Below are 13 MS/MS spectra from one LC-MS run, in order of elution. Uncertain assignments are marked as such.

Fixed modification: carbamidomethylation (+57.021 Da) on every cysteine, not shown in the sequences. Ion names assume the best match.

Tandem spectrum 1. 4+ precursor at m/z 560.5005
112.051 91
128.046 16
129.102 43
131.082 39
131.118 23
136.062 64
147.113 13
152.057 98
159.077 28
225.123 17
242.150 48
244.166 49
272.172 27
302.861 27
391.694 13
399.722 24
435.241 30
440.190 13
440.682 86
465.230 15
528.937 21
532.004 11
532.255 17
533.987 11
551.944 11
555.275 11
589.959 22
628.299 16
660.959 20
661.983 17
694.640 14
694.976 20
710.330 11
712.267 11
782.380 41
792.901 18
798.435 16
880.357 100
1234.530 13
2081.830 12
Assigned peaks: y1-H2O 129.102; a2 131.082; y1 147.113; b2 159.077; y2 244.166; y7++ 399.722; y8++ 435.241; b14-H2O++ 712.267; y7 798.435
Putative peptide: ASTDNS(ph)PSSKAEDAPAKEEPK
Match confidence: 60%
Alternatives: ASTDNSPS(ph)SKAEDAPAKEEPK, 15%; ASTDNSPSS(ph)KAEDAPAKEEPK, 10%; anything else, 15%

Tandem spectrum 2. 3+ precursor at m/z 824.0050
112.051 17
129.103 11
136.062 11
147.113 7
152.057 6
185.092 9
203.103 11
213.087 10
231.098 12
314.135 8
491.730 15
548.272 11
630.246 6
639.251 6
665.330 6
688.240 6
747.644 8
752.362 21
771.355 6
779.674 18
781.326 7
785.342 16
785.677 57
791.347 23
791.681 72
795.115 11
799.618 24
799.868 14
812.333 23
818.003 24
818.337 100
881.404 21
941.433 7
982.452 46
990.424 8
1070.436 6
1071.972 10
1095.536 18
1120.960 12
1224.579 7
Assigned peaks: y1-H2O 129.103; y1 147.113; a2 203.103; b2-H2O 213.087; b2 231.098; b3-H2O 314.135; y8++ 491.730; y9++ 548.272; b11-H3PO4++ 639.251; y5 665.330; b11++ 688.240; y6 752.362; parent-H3PO4+++ 791.347; parent-H2O+++ 818.003; parent-NH3+++ 818.337; y7 881.404; y8 982.452; y9 1095.536; y10 1224.579
Putative peptide: ETTCSKES(ph)NEELTESCETKK
Match confidence: 35%
Alternatives: ETTCS(ph)KESNEELTESCETKK, 35%; ETT(ph)CSKESNEELTESCETKK, 15%

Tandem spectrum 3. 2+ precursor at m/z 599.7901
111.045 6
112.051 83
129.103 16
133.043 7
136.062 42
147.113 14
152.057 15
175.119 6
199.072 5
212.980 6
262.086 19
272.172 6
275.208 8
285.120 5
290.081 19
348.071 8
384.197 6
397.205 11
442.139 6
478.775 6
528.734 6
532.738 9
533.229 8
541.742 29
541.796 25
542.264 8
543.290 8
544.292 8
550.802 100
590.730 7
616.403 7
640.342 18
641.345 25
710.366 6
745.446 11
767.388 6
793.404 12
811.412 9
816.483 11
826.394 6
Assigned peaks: y1-H2O 129.103; y1 147.113; y2 275.208; b4-H3PO4 285.120; y9-H3PO4++ 478.775; parent-H3PO4++ 550.802; y5 616.403; y6 745.446; y7 816.483; b9-H3PO4 826.394
Putative peptide: GSGT(ph)AEVELKK
Match confidence: 90%
Alternatives: GS(ph)GTAEVELKK, 5%
Error: +1.2 ppm
Intensity explained: 30%
Order not fixed by the main ion series: G1-T4, V7-L9

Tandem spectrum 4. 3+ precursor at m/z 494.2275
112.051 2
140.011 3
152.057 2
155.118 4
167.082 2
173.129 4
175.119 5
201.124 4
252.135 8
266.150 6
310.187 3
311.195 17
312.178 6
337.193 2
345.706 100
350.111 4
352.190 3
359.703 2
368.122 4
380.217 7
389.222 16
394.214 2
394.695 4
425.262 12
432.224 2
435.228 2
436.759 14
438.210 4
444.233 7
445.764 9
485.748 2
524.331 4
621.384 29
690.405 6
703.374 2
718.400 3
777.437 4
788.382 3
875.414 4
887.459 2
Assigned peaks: y6++ 352.190; y8-H2O++ 435.228; y8++ 444.233; y6 703.374; y8 887.459
Putative peptide: ESS(ph)PIPSPTSDRK
Match confidence: 50%
Alternatives: ES(ph)SPIPSPTSDRK, 10%; anything else, 40%

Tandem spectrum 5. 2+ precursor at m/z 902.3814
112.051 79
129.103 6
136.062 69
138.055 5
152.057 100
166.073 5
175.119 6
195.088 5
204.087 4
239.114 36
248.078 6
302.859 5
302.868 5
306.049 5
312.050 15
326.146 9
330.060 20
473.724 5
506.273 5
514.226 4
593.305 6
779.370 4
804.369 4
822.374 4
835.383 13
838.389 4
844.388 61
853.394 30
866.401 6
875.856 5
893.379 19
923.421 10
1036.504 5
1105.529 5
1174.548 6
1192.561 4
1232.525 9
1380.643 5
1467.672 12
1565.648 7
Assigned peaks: y1 175.119; b2 239.114; b3 326.146; y4 506.273; b5 514.226; y5 593.305; y7 779.370; parent-H3PO4++ 853.394; y8 866.401; parent-H2O++ 893.379; y9 923.421; y10 1036.504; y11-H3PO4 1105.529; y12-H3PO4 1192.561; y14-H3PO4 1380.643; y15-H3PO4 1467.672; y15 1565.648
Putative peptide: THSTSSS(ph)LGSGESPFSR
Match confidence: 85%
Alternatives: THSTSS(ph)SLGSGESPFSR, 15%
Error: +0.6 ppm
Intensity explained: 28%
Order not fixed by the main ion series: T1-H2, T4-S5, S6-S7, G11-E12, P14-S16

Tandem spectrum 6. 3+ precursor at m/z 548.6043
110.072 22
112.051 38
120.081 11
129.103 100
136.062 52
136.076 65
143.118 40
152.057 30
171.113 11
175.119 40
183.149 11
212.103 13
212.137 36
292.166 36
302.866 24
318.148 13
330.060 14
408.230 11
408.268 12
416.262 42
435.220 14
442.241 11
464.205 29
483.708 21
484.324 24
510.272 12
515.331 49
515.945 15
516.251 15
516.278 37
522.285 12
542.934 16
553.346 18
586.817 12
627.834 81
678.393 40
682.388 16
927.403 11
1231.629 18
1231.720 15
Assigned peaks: imm. H 110.072; imm. Y 136.076; int. GI-CO 143.118; int. GI 171.113; y1 175.119; b2 292.166; y7++ 408.230; y4 416.262; b7++ 483.708; y5 515.331; parent-H3PO4+++ 515.945; b8-H3PO4++ 516.251; y9++ 522.285; y11-H3PO4++ 627.834; y6 678.393
Putative peptide: YKT(ph)QIDHYVGIAR
Match confidence: 99%
Alternatives: none found
Error: +2.6 ppm
Intensity explained: 46%
Order not fixed by the main ion series: Y1-K2, T3-Q4, I5-D6, G10-A12

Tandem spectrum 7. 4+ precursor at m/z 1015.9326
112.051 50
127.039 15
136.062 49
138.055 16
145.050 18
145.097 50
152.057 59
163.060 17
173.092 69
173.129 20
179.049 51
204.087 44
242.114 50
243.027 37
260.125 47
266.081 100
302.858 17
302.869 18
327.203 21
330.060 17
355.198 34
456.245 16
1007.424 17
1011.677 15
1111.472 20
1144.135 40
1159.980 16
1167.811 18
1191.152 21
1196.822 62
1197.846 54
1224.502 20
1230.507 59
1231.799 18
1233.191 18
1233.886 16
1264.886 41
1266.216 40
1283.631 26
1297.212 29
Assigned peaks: a2 145.097; b2 173.092; y1 179.049; b3-H2O 242.114; b3 260.125; y2 266.081; b4-H2O 355.198; b5-H2O 456.245; parent-NH3++++ 1011.677
Putative peptide: TASLTSASS(ph)VDGSRPQACTHSESSEGLGQVNHTM(ox)EVSC
Match confidence: 10%
Alternatives: TASLTSAS(ph)SVDGSRPQACTHSESSEGLGQVNHTM(ox)EVSC, 10%; TASLTSASSVDGS(ph)RPQACTHSESSEGLGQVNHTM(ox)EVSC, 5%; TASLTSASSVDGSRPQACTHS(ph)ESSEGLGQVNHTM(ox)EVSC, 5%; anything else, 70%

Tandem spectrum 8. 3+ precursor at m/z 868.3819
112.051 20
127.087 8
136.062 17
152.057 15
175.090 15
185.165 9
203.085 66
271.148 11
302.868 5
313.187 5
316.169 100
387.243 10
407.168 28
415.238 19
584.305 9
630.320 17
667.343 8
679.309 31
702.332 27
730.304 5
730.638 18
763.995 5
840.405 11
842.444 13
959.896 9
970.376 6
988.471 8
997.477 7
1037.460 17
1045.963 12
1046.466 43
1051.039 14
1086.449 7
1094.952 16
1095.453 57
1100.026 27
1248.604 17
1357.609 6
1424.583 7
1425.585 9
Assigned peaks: a2 175.090; b2 203.085; int. PSK 313.187; b3 316.169; a4 387.243; b4 415.238; y6 702.332; y8 970.376; y19-H3PO4++ 1045.963; y19++ 1094.952; y12 1424.583; y12 iso1 1425.585
Putative peptide: AMIVPSS(ph)PSKTPEEVST(ph)PAEEEK
Match confidence: 25%
Alternatives: AMIVPSS(ph)PSKTPEEVS(ph)TPAEEEK, 25%; AMIVPSSPSKT(ph)PEEVST(ph)PAEEEK, 10%; AMIVPSSPSKT(ph)PEEVS(ph)TPAEEEK, 10%; anything else, 30%

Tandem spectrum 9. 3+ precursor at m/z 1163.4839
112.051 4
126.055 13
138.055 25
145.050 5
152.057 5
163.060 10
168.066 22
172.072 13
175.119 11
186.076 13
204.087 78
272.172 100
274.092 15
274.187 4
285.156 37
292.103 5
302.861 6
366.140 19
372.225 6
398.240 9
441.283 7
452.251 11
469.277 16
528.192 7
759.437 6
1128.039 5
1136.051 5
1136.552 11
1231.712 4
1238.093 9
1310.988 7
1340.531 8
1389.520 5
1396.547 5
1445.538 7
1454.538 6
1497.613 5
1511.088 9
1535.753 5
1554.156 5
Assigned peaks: b2 172.072; y1 175.119; y2 272.172; b3 285.156; b4 398.240; a5 441.283; b5-NH3 452.251; b5 469.277; y25-H3PO4++ 1340.531; y25++ 1389.520; y26-NH3++ 1445.538
Putative peptide: NGILAIEGTGSDVDDDM(ox)SGDEKQDNES(ph)NVDPR
Match confidence: 50%
Alternatives: anything else, 50%

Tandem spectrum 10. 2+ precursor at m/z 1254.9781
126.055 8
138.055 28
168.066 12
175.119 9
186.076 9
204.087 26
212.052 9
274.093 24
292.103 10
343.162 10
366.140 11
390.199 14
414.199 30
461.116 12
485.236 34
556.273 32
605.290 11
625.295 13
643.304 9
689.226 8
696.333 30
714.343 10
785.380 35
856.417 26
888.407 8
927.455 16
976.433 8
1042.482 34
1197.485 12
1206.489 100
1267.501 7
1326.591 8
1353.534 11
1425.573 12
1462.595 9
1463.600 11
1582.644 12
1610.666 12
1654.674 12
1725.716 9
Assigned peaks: y1 175.119; b4 461.116; b6 689.226; y13-H3PO4 1462.595; y13-H3PO4 iso1 1463.600
Putative peptide: DDDDIDLFGSDDEEES(ph)EEAKR
Match confidence: 45%
Alternatives: DDDDIDLFGS(ph)DDEEESEEAKR, 10%; anything else, 45%

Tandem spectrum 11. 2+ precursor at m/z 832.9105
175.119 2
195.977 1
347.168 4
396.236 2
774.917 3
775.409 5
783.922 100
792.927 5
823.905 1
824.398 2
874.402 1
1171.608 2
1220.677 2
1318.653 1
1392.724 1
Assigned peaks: y1 175.119; y3 347.168; b4-H3PO4 396.236; parent-H3PO4++ 783.922; parent-H2O++ 823.905; parent-NH3++ 824.398; y8 874.402; y11 1171.608; b12-H3PO4 1220.677; b12 1318.653; b14-H3PO4 1392.724
Putative peptide: RGIS(ph)ALLLNQGDGDR
Match confidence: 90%
Alternatives: none found
Error: +1.3 ppm
Intensity explained: 89%
Order not fixed by the main ion series: R1-S4, A5-L7, L8-D12, G13-D14

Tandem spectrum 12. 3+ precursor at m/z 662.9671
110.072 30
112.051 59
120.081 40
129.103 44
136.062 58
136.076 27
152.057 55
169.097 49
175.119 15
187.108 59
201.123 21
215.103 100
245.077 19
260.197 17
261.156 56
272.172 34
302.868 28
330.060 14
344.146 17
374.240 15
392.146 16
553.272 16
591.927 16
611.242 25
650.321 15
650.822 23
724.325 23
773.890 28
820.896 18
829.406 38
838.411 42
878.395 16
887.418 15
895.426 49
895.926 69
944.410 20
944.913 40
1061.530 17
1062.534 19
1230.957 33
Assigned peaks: imm. H 110.072; imm. F 120.081; y1-H2O 129.103; a2 187.108; b2 215.103; y2 261.156; b3 344.146; y3 374.240; int. DEF 392.146; y11-H3PO4++ 650.321; y11-H3PO4++ iso1 650.822; y15-H3PO4++ 895.426; y15-H3PO4++ iso1 895.926; y15++ 944.410; y15++ iso1 944.913; y9-H3PO4 1061.530; y9-H3PO4 iso1 1062.534
Putative peptide: VDEFVTHNLS(ph)FDEINK
Match confidence: 90%
Alternatives: none found
Error: +1.1 ppm
Intensity explained: 49%
Order not fixed by the main ion series: F4-E13, N15-K16

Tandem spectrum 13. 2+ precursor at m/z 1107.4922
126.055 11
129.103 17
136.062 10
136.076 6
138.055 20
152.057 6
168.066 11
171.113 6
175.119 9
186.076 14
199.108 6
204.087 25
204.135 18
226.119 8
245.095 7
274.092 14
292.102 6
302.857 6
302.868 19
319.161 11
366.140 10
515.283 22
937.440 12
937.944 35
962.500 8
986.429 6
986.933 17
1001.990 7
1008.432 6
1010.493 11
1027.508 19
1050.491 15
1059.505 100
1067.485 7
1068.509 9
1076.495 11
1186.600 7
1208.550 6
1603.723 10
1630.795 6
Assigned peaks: y1-H2O 129.103; imm. Y 136.076; y2 204.135; b2-H2O 226.119; y3 319.161; y5 515.283; b8 1008.432
Putative peptide: DKPM(ox)YDEIFYTLS(ph)PVDGK
Match confidence: 45%
Alternatives: DKPM(ox)YDEIFYT(ph)LSPVDGK, 10%; anything else, 45%

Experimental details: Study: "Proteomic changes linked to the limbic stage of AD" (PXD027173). Sample from Homo sapiens. Conditions of this sample: material: brain tissue, entorhinal cortex; clinical group: Alzheimer's disease (Braak stage III-IV); extract: Fe(III)-IMAC phosphopeptide enrichment. Peptides were generated by digestion with trypsin. Measured on Q Exactive HF (HCD).